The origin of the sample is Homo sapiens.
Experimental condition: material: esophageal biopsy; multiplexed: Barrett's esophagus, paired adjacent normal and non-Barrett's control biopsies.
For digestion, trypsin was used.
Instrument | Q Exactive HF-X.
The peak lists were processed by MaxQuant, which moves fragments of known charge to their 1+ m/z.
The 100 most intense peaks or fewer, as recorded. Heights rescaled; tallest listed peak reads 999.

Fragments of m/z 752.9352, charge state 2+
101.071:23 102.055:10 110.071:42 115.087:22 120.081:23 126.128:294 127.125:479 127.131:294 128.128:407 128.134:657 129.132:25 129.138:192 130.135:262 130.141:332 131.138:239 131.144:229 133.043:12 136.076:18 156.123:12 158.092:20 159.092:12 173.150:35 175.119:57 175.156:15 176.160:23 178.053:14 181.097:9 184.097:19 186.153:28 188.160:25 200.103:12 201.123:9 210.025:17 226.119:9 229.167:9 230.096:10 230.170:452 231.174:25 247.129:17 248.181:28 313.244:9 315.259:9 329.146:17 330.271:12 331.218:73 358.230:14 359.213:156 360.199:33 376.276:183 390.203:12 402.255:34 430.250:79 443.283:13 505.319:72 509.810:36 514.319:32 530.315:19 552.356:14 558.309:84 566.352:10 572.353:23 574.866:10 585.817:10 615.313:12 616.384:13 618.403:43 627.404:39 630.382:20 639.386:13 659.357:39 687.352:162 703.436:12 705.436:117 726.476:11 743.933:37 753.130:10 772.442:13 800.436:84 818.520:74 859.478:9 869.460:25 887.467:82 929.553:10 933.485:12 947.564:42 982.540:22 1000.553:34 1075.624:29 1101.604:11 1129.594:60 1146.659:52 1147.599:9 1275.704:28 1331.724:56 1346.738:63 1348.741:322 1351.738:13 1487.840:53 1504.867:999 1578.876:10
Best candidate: (+229.16)-EAQELSLEK(+229.16)
Confidence: firm
Modified residues: a TMT 6/10/11-plex tag on the N-terminus and a TMT 6/10/11-plex tag on K9; Chemical formula: C60[13C]8H115N13[15N]2O22; Calculated monoisotopic mass: 1503.8550 Da; Error: +0.6 ppm; Cleavages seen: 8 of 8; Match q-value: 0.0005; Protein's organism: Homo sapiens; Measured neutral mass: 1503.856 Da; Residues whose order the peaks leave open: none
Ions assigned:
Q immonium 101.071
E immonium 102.055
reporter 126.128
reporter 127.125
reporter 127.131
reporter 128.128
reporter 128.134
reporter 129.132
reporter 129.138
reporter 130.135
reporter 130.141
reporter 131.138
reporter 131.144
cleaved tag 230.170
cleaved tag isotope 231.174
int. AQE 329.146
a(1) 331.218
b(1) 359.213
y(1) 376.276
a(2) 402.255
b(2) 430.250
y(2) 505.319
a(3) 530.315
b(3) 558.309
y(3) 618.403
a(4) 659.357
b(4) 687.352
y(4) 705.436
precursor-H2O++ 743.933
a(5) 772.442
b(5) 800.436
y(5) 818.520
a(6) 859.478
b(6)-H2O 869.460
b(6) 887.467
y(6)-H2O 929.553
y(6) 947.564
b(7)-H2O 982.540
b(7) 1000.553
y(7) 1075.624
a(8) 1101.604
b(8) 1129.594
y(8) 1146.659
precursor 1504.867